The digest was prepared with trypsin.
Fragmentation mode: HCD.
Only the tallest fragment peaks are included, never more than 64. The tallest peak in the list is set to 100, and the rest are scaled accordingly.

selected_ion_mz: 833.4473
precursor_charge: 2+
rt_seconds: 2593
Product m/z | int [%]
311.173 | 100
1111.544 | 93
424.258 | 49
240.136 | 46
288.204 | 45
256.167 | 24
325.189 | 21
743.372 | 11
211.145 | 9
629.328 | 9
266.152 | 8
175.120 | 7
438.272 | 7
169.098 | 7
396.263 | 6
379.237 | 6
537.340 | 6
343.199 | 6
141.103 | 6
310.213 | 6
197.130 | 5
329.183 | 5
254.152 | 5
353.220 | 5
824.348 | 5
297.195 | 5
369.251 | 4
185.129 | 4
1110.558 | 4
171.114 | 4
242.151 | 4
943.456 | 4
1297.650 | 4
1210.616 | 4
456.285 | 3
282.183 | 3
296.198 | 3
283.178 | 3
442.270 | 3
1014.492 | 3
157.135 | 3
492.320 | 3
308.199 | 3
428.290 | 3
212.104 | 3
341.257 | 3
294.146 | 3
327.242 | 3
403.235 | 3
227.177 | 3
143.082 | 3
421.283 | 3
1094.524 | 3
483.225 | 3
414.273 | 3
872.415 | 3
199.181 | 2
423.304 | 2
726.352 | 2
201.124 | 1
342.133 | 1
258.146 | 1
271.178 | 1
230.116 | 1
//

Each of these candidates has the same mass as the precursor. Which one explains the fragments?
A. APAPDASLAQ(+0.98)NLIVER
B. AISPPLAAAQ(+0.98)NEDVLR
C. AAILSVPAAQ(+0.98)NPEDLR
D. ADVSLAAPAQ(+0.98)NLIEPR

Selected: C, AAILSVPAAQ(+0.98)NPEDLR. Ion matches (b and y): 4 for A, 4 for B, 15 for C and 1 for D.

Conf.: 99%
Peak assignments: 175.12 (y(1)); 288.20 (y(2)); 403.24 (y(3)); 629.33 (y(5)); 743.37 (y(6)); 872.42 (y(7)); 943.46 (y(8)); 1014.49 (y(9)); 1111.54 (y(10)); 1210.62 (y(11)); 1297.65 (y(12)); 143.08 (b(2)); 256.17 (b(3)); 369.25 (b(4)); 456.29 (b(5)); 271.18 (y(2)-17); 726.35 (y(6)-17); 1094.52 (y(10)-17); 438.27 (b(5)-18); 537.34 (b(6)-18); 341.26 (a(4)); 428.29 (a(5)); 240.14 (int. PAA); 342.13 (int. PED); 483.23 (int. PAAQ(+0.98)N)